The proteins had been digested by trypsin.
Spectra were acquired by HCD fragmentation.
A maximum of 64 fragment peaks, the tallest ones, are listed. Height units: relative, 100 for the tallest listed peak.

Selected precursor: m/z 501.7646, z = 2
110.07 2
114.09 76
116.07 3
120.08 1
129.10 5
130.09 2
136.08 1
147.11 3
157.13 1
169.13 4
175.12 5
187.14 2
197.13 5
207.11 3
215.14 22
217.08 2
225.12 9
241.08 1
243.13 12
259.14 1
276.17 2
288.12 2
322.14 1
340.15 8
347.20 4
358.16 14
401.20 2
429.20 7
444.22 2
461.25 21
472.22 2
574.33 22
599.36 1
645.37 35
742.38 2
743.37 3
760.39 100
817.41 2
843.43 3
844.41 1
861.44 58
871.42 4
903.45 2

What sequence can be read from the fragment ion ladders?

The precursor sits at m/z 501.7646 with charge 2+, so the neutral mass is 1001.515 Da.

y series, C-terminal residue first, counted from water plus a proton (19.018):
y1 175.12: +156.10 = R
y2 276.17: +101.05 = T
y3 347.20: +71.03 = A
y4 461.25: +114.05 = N
y5 574.33: +113.08 = L/I
y6 645.37: +71.04 = A
y7 760.39: +115.02 = D
y8 861.44: +101.05 = T
From the last y ion up to MH+: 141.08 = V with the terminal +42.01

In the b series, reading runs from the N-terminus and begins at a proton (1.007):
b2 243.13: +242.12 = a mass that would fit E + L/I, or K + N
b3 358.16: +115.03 = D
b4 429.20: +71.04 = A

Matched to (+42.01)-VTDALNATR, 1001.514 Da calc. The steps do not tell L from I, so the letters chosen there are not shown by the ladders.

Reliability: 99%
Peak labels: 114.09 -> a1 | 175.12 -> y1 | 215.14 -> a2 | 217.08 -> internal TD | 225.12 -> b2-H2O | 243.13 -> b2 | 259.14 -> y2-NH3 | 276.17 -> y2 | 288.12 -> internal TDA | 340.15 -> b3-H2O | 347.20 -> y3 | 358.16 -> b3 | 401.20 -> a4 | 429.20 -> b4 | 444.22 -> y4-NH3 | 461.25 -> y4 | 574.33 -> y5 | 645.37 -> y6 | 742.38 -> y7-H2O | 743.37 -> y7-NH3 | 760.39 -> y7 | 843.43 -> y8-H2O | 861.44 -> y8